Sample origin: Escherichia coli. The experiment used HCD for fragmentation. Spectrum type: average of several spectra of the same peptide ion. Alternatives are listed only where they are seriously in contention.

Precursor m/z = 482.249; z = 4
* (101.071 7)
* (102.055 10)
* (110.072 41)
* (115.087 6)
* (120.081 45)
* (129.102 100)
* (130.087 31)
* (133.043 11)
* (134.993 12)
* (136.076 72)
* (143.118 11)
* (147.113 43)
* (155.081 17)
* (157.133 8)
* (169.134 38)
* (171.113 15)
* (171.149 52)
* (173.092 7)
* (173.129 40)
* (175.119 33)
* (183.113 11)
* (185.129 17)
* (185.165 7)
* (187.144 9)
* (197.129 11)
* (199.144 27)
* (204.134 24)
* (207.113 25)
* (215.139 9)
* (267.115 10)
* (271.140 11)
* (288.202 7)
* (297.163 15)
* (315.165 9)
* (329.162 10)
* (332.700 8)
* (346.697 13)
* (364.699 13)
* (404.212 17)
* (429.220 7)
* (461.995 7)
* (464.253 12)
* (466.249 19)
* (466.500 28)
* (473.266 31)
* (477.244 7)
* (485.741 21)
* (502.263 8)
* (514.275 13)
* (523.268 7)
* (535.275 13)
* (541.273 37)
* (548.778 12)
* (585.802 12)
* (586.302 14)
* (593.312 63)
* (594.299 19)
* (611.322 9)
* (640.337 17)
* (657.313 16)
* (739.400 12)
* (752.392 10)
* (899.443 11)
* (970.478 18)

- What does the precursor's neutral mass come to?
  It is 1924.967 Da, since (m/z − 1.00728) × 4 gives that value.

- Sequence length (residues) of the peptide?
  Peptide length = 17 residues.

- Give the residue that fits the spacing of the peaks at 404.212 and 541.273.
  That is a gap of 137.061, so it matches histidine (H) (residue mass 137.059).

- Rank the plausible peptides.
  M[Oxidation]FKPHVTVAC[Carbamidomethyl]VVHAEGK, 99%

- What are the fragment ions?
  102.06 [imm E] | 110.07 [imm H] | 120.08 [imm F] | 129.10 [y1-H2O] | 130.09 [y1-NH3] | 133.04 [imm C(cam)] | 147.11 [y1] | 204.13 [y2] | 267.12 [a2] | 271.14 [y5++] | 315.17 [y3-H2O] | 329.16 [b5++] | 404.21 [y4] | 429.22 [b7++] | 466.25 [precursor-CH4SO++++] | 466.50 [precursor-CH4SO++++ iso1] | 485.74 [y9++] | 514.28 [b9++] | 523.27 [y5-H2O] | 535.28 [y10++] | 541.27 [y5] | 585.80 [y11++] | 586.30 [y11++ iso1] | 593.31 [b5-CH4SO] | 594.30 [b10++] | 640.34 [y6] | 657.31 [b5] | 739.40 [y7] | 752.39 [y14++] | 899.44 [y8] | 970.48 [y9]

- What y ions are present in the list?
  y1, y2, y4, y5, y6, y7, y8, y9, y10, y11 and y14.

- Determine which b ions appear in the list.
  b5, b7, b9 and b10.